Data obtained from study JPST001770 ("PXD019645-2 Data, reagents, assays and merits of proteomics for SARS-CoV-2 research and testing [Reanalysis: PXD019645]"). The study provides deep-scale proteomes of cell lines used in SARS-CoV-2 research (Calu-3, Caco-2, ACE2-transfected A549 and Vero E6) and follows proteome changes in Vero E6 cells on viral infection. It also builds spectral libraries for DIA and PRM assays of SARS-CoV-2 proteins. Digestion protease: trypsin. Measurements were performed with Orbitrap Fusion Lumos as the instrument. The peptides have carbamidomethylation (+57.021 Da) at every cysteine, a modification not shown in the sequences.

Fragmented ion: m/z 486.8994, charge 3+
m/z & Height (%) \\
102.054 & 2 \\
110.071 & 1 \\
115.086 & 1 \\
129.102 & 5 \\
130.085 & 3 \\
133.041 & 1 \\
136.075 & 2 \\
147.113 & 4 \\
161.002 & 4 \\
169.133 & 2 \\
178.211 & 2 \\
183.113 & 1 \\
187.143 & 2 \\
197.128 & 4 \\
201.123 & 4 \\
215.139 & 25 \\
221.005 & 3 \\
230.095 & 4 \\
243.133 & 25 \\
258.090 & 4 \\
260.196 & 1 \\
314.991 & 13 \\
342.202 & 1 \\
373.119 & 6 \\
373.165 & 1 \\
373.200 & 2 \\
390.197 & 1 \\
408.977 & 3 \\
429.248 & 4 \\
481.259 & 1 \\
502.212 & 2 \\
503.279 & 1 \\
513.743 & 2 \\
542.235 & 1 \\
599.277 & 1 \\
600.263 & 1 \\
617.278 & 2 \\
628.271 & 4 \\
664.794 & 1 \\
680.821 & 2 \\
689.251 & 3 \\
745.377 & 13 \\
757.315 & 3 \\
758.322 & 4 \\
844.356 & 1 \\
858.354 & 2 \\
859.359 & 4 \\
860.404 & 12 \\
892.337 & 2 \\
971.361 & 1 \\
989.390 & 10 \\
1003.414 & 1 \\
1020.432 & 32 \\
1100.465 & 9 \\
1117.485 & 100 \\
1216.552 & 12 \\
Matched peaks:
- y(1) +K, 147.11
- y(4) +PGQ, 429.25
- y(6) +CR, 745.38
- y(7) +D, 860.40
- y(8) +C, 1020.43
- y(9) +P, 1117.49
- y(9)^3+, 373.17
- y(10) +V, 1216.55
- b(2) +LE, 243.13
- b(3) +V, 342.20
- y(1)-H2O, 129.10
- y(1)-NH3, 130.09
- y(8)-NH3, 1003.41
- y(8)-NH3^2+, 502.21
- y(9)-NH3, 1100.47
- y(10)-NH3^2+, 600.26
- y(11)-NH3^2+, 664.79
- a(2), 215.14
- internal VP-CO, 169.13
- internal VP, 197.13
- internal PC-CO, 230.10
- internal PC, 258.09
- internal PCD, 373.12
- internal PCDCR, 689.25
- immonium E, 102.05
- immonium C(cam), 133.04
Match: LEVPCDCRPGQK 99%
Formula: C59H99N19O20S2
Bonds covered: 7 of 11
Neutral mass: 1457.676 Da
Order not shown by the fragments: L1-E2, C7-R8, P9-Q11